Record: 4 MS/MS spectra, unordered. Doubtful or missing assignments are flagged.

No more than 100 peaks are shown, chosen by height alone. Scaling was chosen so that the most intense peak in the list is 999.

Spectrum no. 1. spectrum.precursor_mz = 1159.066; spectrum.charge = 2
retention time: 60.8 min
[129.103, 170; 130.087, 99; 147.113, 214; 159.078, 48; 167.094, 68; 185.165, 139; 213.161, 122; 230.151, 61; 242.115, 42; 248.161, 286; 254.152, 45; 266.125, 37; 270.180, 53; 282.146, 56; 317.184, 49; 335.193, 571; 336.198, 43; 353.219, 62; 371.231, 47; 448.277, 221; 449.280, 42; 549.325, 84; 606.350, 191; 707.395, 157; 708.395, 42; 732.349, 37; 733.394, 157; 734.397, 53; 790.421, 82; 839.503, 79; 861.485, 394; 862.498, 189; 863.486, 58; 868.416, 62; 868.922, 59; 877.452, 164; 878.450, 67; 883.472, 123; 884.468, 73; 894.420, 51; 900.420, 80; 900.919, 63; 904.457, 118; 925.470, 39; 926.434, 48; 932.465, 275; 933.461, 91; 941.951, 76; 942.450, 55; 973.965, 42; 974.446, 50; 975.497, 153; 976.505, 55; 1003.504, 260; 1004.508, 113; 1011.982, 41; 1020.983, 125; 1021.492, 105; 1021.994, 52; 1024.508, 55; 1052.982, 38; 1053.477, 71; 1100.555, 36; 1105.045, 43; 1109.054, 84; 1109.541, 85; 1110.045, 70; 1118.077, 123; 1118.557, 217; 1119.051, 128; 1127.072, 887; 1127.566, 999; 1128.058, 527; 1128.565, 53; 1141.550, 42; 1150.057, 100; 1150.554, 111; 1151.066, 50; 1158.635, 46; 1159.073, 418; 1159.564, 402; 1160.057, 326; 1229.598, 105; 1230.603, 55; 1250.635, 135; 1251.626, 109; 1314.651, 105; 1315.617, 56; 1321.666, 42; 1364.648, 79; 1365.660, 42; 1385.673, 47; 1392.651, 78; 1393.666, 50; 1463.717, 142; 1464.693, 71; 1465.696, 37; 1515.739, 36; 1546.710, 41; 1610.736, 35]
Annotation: 147.113 [y1+] | 248.161 [y2+] | 335.193 [y3+] | 448.277 [y4+] | 549.325 [y5+] | 606.350 [y6+] | 707.395 [y7+] | 925.470 [y9+] | 1385.673 [y13+] | 900.420 [y16++] | 1052.982 [y19++] | 1109.541 [y20++] | 213.161 [b2+] | 270.180 [b3+] | 371.231 [b4+] | 932.465 [b8+] | 1003.504 [b9+] | 1100.555 [b10+] | 1229.598 [b11+] | 1392.651 [b12+] | 732.349 [b13++] | 1610.736 [b14+] | 129.103 [y1-H2O+] | 130.087 [y1-NH3+] | 230.151 [y2-H2O+] | 317.184 [y3-H2O+] | 1250.635 [y12-CH4SO+] | 1321.666 [y13-CH4SO+] | 1515.739 [y14-CH4SO+] | 868.416 [y16-CH4SO++] | 1020.983 [y19-CH4SO++] | 353.219 [b4-H2O+] | 185.165 [a2+] | 1127.072 [parent-CH4SO++] | 1150.057 [parent-H2O++] | 1159.073 [parent++] | 159.078 [int(GT)] | 266.125 [int(H[Carbamidomethyl]A)] | 336.198 [y3+ 13C] | 449.280 [y4+ 13C] | 708.395 [y7+ 13C] | 868.922 [y16-CH4SO++ 13C] | 900.919 [y16++ 13C] | 933.461 [b8+ 13C] | 1004.508 [b9+ 13C] | 1021.492 [y19-CH4SO++ 13C] | 1021.994 [y19-CH4SO++ 13C2] | 1053.477 [y19++ 13C] | 1110.045 [y20++ 13C] | 1127.566 [parent-CH4SO++ 13C] | 1128.058 [parent-CH4SO++ 13C2] | 1128.565 [parent-CH4SO++ 13C3] | 1150.554 [parent-H2O++ 13C] | 1230.603 [b11+ 13C] | 1393.666 [b12+ 13C]
Proposed sequence: VLGTFGYH[Carbamidomethyl]APEYAM[Oxidation]TGTLSTK
How sure: more likely than not, 70%

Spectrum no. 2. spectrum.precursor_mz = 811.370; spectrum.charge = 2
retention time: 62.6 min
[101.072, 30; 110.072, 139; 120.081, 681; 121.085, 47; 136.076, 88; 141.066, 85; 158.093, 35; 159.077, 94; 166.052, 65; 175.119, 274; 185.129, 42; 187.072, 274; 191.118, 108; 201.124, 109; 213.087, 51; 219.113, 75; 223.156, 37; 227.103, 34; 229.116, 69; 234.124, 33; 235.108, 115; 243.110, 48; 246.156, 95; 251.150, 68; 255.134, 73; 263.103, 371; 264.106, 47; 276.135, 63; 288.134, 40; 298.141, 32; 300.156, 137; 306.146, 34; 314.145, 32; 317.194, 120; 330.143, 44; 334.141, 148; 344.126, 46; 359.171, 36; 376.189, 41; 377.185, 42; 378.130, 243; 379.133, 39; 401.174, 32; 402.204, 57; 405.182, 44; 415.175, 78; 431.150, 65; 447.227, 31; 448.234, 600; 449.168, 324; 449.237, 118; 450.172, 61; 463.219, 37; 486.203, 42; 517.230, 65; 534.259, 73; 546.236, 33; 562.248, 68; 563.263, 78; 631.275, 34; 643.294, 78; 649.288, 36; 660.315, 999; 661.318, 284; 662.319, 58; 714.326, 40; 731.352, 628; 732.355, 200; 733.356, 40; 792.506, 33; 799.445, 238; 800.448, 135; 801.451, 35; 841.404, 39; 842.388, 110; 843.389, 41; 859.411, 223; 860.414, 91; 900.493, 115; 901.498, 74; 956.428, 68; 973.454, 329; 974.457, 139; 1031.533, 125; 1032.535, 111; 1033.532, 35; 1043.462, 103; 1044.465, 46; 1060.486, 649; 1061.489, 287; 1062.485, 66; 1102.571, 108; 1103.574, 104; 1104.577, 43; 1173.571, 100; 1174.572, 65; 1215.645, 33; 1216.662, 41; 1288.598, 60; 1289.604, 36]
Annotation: 175.119 [y1+] | 246.156 [y2+] | 317.194 [y3+] | 448.234 [y4+] | 563.263 [y5+] | 660.315 [y6+] | 731.352 [y7+] | 859.411 [y8+] | 973.454 [y9+] | 1060.486 [y10+] | 1173.571 [y11+] | 1288.598 [y12+] | 187.072 [b2+] | 334.141 [b3+] | 449.168 [b4+] | 562.248 [b5+] | 649.288 [b6+] | 158.093 [y1-NH3+] | 546.236 [y5-NH3+] | 643.294 [y6-NH3+] | 714.326 [y7-NH3+] | 841.404 [y8-H2O+] | 842.388 [y8-NH3+] | 956.428 [y9-NH3+] | 1043.462 [y10-NH3+] | 631.275 [b6-H2O+] | 159.077 [a2+] | 306.146 [a3+] | 534.259 [a5+] | 201.124 [int(LS)] | 213.087 [int(PD)] | 235.108 [int(DF-CO)] | 243.110 [int(NQ)] | 263.103 [int(DF)] | 314.145 [int(NQA)] | 330.143 [int(SNQ)] | 344.126 [int(PDM)] | 376.189 [int(FDL)] | 378.130 [int(DFD)] | 463.219 [int(FDLS)] | 486.203 [int(PDMAA)] | 101.072 [Imm-Q] | 120.081 [Imm-F] | 121.085 [Imm-F 13C] | 264.106 [int(DF) 13C] | 379.133 [int(DFD) 13C] | 449.237 [y4+ 13C] | 450.172 [b4+ 13C] | 661.318 [y6+ 13C] | 662.319 [y6+ 13C2] | 732.355 [y7+ 13C] | 733.356 [y7+ 13C2] | 843.389 [y8-NH3+ 13C] | 860.414 [y8+ 13C] | 974.457 [y9+ 13C] | 1044.465 [y10-NH3+ 13C] | 1061.489 [y10+ 13C] | 1062.485 [y10+ 13C2] | 1174.572 [y11+ 13C] | 1289.604 [y12+ 13C]
Proposed sequence: ADFDLSNQAPDMAAR
How sure: almost certain, 99%

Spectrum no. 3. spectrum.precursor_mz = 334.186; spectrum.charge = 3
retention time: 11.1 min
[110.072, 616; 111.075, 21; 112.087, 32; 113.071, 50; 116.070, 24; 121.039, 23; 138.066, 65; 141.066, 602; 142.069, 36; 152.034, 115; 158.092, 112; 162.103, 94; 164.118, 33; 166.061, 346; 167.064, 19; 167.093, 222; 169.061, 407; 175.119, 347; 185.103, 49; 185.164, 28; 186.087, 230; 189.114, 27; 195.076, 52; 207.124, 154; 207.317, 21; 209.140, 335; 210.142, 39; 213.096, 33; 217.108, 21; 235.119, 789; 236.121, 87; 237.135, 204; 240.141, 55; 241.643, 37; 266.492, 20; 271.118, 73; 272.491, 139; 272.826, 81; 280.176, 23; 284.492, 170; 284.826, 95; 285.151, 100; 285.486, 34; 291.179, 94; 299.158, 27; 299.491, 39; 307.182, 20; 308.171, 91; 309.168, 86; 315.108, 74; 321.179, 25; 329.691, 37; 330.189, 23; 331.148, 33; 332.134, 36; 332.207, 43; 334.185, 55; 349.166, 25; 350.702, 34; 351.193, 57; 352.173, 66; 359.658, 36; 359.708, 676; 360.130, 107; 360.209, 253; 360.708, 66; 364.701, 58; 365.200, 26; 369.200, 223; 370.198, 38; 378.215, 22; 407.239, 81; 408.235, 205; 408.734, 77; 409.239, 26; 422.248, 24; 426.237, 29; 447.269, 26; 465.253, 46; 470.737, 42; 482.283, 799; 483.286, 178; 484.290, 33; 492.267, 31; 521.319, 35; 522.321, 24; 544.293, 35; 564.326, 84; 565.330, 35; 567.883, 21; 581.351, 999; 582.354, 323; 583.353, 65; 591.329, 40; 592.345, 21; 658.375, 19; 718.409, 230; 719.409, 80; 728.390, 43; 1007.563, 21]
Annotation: 175.119 [y1+] | 369.200 [y2+] | 185.103 [y2++] | 482.283 [y3+] | 241.643 [y3++] | 581.351 [y4+] | 291.179 [y4++] | 718.409 [y5+] | 359.708 [y5++] | 240.141 [y5+++] | 408.235 [y6++] | 272.491 [y6+++] | 465.253 [y7++] | 186.087 [b2+] | 352.173 [y2-NH3+] | 564.326 [y4-NH3+] | 351.193 [y5-NH3++] | 169.061 [b2-NH3+] | 158.092 [a2+] | 334.185 [parent+++] | 207.124 [int(PH-CO)] | 209.140 [int(HV-CO)] | 235.119 [int(PH)] | 237.135 [int(HV)] | 280.176 [int(IH[Carbamidomethyl]-CO)] | 308.171 [int(IH[Carbamidomethyl])] | 407.239 [int(VIH[Carbamidomethyl])] | 447.269 [int(PHVI)] | 110.072 [Imm-H] | 112.087 [Imm-R-NH3] | 111.075 [Imm-H 13C] | 210.142 [int(HV-CO) 13C] | 236.121 [int(PH) 13C] | 272.826 [y6+++ 13C] | 360.209 [y5++ 13C] | 360.708 [y5++ 13C2] | 408.734 [y6++ 13C] | 409.239 [y6++ 13C2] | 483.286 [y3+ 13C] | 484.290 [y3+ 13C2] | 565.330 [y4-NH3+ 13C] | 582.354 [y4+ 13C] | 583.353 [y4+ 13C2] | 719.409 [y5+ 13C]
Proposed sequence: ANPHVIH[Carbamidomethyl]R
How sure: highly likely, 90%

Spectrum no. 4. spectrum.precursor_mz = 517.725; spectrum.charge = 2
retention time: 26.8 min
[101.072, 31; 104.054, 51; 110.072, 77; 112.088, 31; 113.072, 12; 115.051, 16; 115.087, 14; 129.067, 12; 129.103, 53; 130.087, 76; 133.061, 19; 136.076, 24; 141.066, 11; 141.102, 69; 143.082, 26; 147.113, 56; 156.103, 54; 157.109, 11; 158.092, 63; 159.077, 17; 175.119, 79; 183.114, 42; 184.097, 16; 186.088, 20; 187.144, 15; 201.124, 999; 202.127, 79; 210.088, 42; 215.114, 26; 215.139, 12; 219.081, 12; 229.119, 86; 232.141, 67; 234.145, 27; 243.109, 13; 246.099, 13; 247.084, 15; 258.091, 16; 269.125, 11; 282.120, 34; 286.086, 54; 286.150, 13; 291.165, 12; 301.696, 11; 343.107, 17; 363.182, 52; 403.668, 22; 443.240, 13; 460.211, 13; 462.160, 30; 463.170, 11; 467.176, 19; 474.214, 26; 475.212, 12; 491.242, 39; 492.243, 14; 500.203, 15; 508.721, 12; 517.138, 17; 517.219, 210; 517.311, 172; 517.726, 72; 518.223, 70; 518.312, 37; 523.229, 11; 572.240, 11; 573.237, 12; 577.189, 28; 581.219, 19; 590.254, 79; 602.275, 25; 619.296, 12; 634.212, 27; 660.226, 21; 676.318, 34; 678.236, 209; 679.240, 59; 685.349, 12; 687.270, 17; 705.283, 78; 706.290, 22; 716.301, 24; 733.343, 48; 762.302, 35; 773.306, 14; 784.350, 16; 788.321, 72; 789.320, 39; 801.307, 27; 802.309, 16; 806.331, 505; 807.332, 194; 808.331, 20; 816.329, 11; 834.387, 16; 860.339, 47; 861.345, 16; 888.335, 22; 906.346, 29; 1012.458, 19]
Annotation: 147.113 [y1+] | 234.145 [y2+] | 291.165 [y3+] | 705.283 [y6+] | 806.331 [y7+] | 403.668 [y7++] | 460.211 [y8++] | 229.119 [b2+] | 467.176 [b4+] | 581.219 [b5+] | 801.307 [b7+] | 888.335 [b8+] | 129.103 [y1-H2O+] | 130.087 [y1-NH3+] | 687.270 [y6-H2O+] | 788.321 [y7-H2O+] | 201.124 [a2+] | 773.306 [a7+] | 860.339 [a8+] | 508.721 [parent-H2O++] | 517.726 [parent++] | 187.144 [int(IT-CO)] | 215.139 [int(IT)] | 136.076 [Imm-Y] | 202.127 [a2+ 13C] | 518.223 [parent++ 13C] | 706.290 [y6+ 13C] | 789.320 [y7-H2O+ 13C] | 802.309 [b7+ 13C] | 807.332 [y7+ 13C] | 808.331 [y7+ 13C2] | 861.345 [a8+ 13C]
Proposed sequence: DITDNYGSK with a sodium ion in place of a proton (+21.982 Da) (unlocalised)
How sure: highly likely, 90%

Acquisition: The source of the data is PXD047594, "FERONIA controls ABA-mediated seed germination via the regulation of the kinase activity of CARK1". The sample derives from Arabidopsis thaliana. Sample details: material: immunoprecipitated protein; extract: immunoprecipitation, tryptic digest. Proteins were proteolysed with trypsin. Instrument: Q Exactive HF, HCD.